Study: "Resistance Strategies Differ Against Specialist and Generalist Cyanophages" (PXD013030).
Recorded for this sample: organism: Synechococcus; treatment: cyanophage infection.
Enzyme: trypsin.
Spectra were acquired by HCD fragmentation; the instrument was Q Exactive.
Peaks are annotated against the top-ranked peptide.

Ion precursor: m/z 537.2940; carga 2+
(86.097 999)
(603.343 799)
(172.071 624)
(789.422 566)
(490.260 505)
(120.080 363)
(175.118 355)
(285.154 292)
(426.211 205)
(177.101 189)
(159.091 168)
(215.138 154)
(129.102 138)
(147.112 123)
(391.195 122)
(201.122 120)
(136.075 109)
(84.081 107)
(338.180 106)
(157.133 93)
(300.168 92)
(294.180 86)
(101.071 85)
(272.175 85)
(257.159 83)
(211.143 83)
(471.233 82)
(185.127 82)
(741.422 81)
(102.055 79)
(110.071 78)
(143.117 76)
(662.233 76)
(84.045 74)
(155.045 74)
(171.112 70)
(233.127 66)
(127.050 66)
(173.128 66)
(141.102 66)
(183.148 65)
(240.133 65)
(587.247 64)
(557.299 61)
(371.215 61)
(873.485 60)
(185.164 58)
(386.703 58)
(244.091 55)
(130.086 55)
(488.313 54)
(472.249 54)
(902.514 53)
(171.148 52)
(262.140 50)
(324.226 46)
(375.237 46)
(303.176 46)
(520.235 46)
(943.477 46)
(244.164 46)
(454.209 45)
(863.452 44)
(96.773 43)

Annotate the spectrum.
175.118 = y1 | 391.195 = y3 | 490.260 = y4 | 603.343 = y5 | 789.422 = y6 | 172.071 = b2 | 285.154 = b3 | 471.233 = b4 | 472.249 = y4-18 | 386.703 = y6-17(2+) | 155.045 = b2-17 | 454.209 = b4-17 | 257.159 = a3 | 173.128 = VT-28 internal | 201.122 = VT internal | 272.175 = LW-28 internal | 300.168 = LW internal | 86.097 = L/I immonium | 159.091 = W immonium

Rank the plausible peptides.
GNLWIVTDR
How sure: 90%

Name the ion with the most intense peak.
The signal at m/z 86.097 is annotated L/I immonium: the immonium ion of leucine or isoleucine.